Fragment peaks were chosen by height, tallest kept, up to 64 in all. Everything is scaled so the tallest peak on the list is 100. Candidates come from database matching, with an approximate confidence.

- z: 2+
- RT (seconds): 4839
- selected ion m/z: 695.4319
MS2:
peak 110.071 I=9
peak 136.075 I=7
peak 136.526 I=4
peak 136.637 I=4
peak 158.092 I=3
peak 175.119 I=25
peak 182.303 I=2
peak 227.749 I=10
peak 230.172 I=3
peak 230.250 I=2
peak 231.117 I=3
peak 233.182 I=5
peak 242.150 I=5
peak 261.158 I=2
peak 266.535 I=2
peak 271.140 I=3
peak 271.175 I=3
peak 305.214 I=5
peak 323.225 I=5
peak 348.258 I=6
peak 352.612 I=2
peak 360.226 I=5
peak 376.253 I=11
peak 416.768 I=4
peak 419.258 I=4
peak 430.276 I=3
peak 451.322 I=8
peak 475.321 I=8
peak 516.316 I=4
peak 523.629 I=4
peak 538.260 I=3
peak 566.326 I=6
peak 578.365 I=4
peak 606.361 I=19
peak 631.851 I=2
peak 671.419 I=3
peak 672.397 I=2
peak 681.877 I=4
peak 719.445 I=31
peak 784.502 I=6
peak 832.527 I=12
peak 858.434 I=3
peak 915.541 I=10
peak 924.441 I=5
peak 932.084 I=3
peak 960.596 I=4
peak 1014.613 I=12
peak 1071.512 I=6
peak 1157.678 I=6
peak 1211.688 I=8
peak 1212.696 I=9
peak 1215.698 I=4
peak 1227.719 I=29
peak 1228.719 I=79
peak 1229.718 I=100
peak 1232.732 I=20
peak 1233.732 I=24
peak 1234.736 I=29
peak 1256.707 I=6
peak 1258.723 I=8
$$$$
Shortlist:
* (+304.21)-AVMLIQAAIR - almost certain, 99%
Mods: a TMTpro tag on the N-terminus; Precursor error: -0.4 ppm; Share of listed intensity explained: 27%; Bond coverage: 7 of 9; Protein match: Unconventional myosin-XIX (MYO19, Q96H55); Residues: 786-795; Taxon: Homo sapiens; Residues the ladder does not order: A7-I9
Annotated peaks: 158.092 is y1-NH3+ | 175.119 is y1+ | 271.140 is int. QAA | 271.175 is y2-NH3+ | 305.214 is whole tag | 348.258 is a1+ | 376.253 is b1+ | 430.276 is y4+ | 475.321 is b2+ | 578.365 is a3+ | 606.361 is b3+ | 671.419 is y6+ | 719.445 is b4+ | 784.502 is y7+ | 832.527 is b5+ | 915.541 is y8+ | 960.596 is b6+ | 1014.613 is y9+

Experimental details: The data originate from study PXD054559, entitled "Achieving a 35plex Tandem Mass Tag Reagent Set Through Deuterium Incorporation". The sample material stems from Homo sapiens. Sample conditions: material: cells. The digestion used trypsin. Note that fragmentation was by HCD.